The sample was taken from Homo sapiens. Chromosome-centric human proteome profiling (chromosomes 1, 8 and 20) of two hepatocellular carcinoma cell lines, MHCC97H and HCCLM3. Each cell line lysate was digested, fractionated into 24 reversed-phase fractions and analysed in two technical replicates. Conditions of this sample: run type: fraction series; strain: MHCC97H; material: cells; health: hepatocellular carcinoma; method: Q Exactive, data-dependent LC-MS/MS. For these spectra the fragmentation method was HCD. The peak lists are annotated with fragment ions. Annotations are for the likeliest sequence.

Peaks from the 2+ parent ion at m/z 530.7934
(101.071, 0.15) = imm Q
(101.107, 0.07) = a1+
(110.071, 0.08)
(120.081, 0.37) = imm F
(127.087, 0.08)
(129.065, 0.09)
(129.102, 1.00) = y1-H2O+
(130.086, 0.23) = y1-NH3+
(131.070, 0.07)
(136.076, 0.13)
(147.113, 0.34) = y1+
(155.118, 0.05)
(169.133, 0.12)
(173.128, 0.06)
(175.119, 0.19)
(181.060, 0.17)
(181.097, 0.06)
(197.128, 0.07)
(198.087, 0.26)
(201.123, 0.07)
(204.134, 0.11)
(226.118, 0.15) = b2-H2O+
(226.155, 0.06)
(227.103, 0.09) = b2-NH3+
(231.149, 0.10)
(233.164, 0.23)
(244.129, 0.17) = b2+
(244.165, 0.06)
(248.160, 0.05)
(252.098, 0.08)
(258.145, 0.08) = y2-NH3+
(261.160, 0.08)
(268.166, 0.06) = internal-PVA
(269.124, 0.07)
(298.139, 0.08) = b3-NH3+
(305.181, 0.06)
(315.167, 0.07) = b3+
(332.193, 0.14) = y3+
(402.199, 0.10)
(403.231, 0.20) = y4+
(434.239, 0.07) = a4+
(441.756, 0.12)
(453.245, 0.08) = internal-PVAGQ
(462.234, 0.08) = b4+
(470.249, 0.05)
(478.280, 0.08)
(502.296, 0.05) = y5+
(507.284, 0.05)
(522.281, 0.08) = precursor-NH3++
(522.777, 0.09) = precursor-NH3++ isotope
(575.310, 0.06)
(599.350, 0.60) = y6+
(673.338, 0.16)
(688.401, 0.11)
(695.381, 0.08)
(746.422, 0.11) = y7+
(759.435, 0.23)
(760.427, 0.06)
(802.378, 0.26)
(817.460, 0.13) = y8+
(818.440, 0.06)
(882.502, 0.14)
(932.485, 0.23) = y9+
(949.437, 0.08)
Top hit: KDAFPVAGQK (confidence 99%)
PTMs: none
Chemical formula: C48H77N13O14
Monoisotopic mass: 1059.5713 Da
Precursor mass error: +0.9 ppm
Matched intensity: 54%
Backbone bonds with an ion: 8 of 9
Protein match: UV excision repair protein RAD23 homolog B (RAD23B, P54727)
Position in protein: 36-45
Organism: Homo sapiens
Residues the ladder does not order: G8-Q9